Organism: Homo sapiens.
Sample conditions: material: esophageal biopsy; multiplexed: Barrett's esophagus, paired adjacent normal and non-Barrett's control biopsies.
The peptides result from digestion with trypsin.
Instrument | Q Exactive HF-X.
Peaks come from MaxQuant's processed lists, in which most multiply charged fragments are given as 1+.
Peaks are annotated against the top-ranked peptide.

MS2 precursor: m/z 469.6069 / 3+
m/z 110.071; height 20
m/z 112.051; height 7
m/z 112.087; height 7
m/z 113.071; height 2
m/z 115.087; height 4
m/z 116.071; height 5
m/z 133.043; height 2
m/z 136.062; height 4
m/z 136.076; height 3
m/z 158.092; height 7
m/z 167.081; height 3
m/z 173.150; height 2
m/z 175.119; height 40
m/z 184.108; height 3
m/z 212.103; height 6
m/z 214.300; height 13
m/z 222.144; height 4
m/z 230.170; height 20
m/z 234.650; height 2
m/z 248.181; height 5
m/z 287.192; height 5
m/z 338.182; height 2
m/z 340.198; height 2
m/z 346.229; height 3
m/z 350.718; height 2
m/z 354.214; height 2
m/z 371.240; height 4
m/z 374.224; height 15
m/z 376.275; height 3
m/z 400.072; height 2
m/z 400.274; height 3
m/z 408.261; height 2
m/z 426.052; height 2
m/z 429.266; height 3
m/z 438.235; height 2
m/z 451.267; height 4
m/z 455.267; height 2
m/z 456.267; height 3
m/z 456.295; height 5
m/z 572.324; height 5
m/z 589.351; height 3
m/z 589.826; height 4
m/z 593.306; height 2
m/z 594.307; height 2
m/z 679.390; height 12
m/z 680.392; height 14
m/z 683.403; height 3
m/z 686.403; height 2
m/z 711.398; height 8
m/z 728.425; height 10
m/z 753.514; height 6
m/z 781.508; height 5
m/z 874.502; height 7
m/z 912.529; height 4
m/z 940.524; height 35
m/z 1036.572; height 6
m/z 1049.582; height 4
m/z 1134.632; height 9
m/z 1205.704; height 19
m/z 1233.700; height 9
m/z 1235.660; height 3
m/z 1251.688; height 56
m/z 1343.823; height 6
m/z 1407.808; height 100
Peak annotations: 175.119 y1 | 371.240 y3 | 234.650 y4++ | 679.390 y6 | 340.198 y6++ | 287.192 b1 | 374.224 b2 | 572.324 b4 | 728.425 b5 | 1036.572 b8 | 158.092 y1-NH3 | 354.214 y3-NH3 | 451.267 y4-NH3 | 711.398 b5-NH3 | 346.229 a2 | 112.087 imm(R-NH3) | 230.170 whole tag
Potential peptides:
#1 (+229.16)-GSPTRPNPPVR | 99%
Modifications: a TMT 6/10/11-plex tag on the N-terminus
Formula: C58[13C]4H104N19[15N]O17
Mass error: -0.3 ppm
Backbone bonds with an ion: 7 of 10
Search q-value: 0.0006
Protein's organism: Homo sapiens
Measured neutral mass: 1405.799 Da